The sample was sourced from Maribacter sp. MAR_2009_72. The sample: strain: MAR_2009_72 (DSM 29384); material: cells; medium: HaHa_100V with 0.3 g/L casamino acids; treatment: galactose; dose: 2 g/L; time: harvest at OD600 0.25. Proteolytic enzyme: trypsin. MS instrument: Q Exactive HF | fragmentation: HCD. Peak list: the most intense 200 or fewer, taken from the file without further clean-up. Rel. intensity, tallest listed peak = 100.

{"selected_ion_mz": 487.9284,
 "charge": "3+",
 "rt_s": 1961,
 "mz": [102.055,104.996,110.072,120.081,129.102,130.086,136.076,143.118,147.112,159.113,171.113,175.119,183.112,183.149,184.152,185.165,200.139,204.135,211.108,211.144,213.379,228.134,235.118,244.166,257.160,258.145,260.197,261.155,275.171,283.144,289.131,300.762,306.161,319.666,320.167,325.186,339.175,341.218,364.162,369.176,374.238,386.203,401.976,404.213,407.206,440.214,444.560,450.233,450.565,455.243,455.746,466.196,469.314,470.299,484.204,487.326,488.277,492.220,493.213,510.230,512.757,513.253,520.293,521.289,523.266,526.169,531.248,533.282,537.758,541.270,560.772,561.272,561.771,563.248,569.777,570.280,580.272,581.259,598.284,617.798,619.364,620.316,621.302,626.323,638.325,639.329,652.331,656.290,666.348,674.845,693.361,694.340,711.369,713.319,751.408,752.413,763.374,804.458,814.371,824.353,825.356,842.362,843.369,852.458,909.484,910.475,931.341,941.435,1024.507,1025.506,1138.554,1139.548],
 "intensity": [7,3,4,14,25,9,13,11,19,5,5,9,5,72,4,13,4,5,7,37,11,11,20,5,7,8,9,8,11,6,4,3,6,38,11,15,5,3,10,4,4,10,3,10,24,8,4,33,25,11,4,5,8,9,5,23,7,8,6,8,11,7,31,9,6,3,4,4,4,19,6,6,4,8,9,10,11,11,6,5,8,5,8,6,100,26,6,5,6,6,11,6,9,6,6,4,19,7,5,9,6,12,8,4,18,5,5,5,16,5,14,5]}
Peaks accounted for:
m/z 147.112: y1 +K
m/z 275.171: y2 +Q
m/z 404.213: y3 +E
m/z 541.270: y4 +H
m/z 638.325: y5 +P
m/z 319.666: y5 2+
m/z 751.408: y6 +L
m/z 852.458: y7 +T
m/z 909.484: y8 +G
m/z 455.243: y8 2+
m/z 1024.507: y9 +N[Deamidated]
m/z 512.757: y9 2+
m/z 1138.554: y10 +N
m/z 569.777: y10 2+
m/z 626.323: y11 2+ +L
m/z 674.845: y12 2+ +P
m/z 450.233: y12 3+
m/z 211.144: b2 +IP
m/z 711.369: b7
m/z 129.102: y1-H2O
m/z 130.086: y1-NH3
m/z 257.160: y2-H2O
m/z 258.145: y2-NH3
m/z 386.203: y3-H2O
m/z 523.266: y4-H2O
m/z 620.316: y5-H2O
m/z 621.302: y5-NH3
m/z 560.772: y10-H2O 2+
m/z 693.361: b7-H2O
m/z 694.340: b7-NH3
m/z 183.149: a2
m/z 200.139: int LN-CO
m/z 228.134: int LN
m/z 235.118: int PH
m/z 325.186: int PLN
m/z 364.162: int PHE
m/z 440.214: int PLNN[Deamidated]
m/z 492.220: int PHEQ
m/z 598.284: int PLNN[Deamidated]GT
m/z 102.055: Imm-E
m/z 110.072: Imm-H
m/z 184.152: a2 isotope
m/z 320.167: y5 2+ isotope
m/z 450.565: y12 3+ isotope
m/z 455.746: y8 2+ isotope
m/z 513.253: y9 2+ isotope
m/z 561.272: y10-H2O 2+ isotope
m/z 561.771: y10-H2O 2+ 2nd isotope
m/z 570.280: y10 2+ isotope
m/z 639.329: y5 isotope
m/z 752.413: y6 isotope
m/z 1025.506: y9 isotope
m/z 1139.548: y10 isotope
Matches:
* IPLNN[Deamidated]GTLPHEQK, probability 99%
Molecular formula: C64H104N18O21; Monoisotopic mass: 1460.7623 Da; Mass error: +0.7 ppm; Matched intensity: 62%; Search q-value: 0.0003